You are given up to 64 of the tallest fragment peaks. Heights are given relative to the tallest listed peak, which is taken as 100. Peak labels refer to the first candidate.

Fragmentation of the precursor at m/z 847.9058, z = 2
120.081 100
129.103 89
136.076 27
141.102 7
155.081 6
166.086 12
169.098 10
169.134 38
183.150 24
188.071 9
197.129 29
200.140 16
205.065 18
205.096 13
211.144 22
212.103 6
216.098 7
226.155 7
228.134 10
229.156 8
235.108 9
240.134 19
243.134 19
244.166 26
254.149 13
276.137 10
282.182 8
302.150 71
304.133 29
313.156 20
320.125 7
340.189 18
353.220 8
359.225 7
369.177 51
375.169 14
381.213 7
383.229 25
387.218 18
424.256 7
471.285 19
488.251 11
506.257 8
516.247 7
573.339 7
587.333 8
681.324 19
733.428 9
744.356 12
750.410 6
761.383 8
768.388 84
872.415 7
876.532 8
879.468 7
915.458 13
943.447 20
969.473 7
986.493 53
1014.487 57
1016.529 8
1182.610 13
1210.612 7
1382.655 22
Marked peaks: {"166.086": "y1+ +F", "313.156": "y2+ +F", "681.324": "y6+", "387.218": "b3+ +RVM", "744.356": "b6+ +PME", "872.415": "b7+ +Q", "943.447": "b8+ +A", "1014.487": "b9+ +A", "1210.612": "b11+ +PV", "1382.655": "b13+ +GD", "359.225": "a3+", "915.458": "a8+", "986.493": "a9+", "1182.610": "a11+", "240.134": "internal AAP", "254.149": "internal PVG", "320.125": "internal GDF", "369.177": "internal PVGD", "516.247": "internal PVGDF", "120.081": "immonium F"}
Ranked matches: {"RVMPMEQAAPVGDFF": "99%"}
Calculated monoisotopic mass: 1693.7956 Da
Share of listed intensity explained: 38%
Protein: Adenosylhomocysteinase (ahcY, A0A0K2G8F8)
Taxon: Nitrospira moscoviensis
Residues whose order the peaks leave open: R1-M3, P4-E6, P10-V11, G12-D13

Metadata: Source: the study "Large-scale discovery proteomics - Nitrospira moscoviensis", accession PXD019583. The sample under study is from Nitrospira moscoviensis. Experimental condition: strain: M-1; genome: NZ_CP011801.1; material: cells; medium: NOB mineral salts medium with nitrite; setting: membrane bioreactor, steady state; extract: membrane protein fraction (DDM solubilised). The proteins had been digested by chymotrypsin. Spectra were acquired on Q Exactive.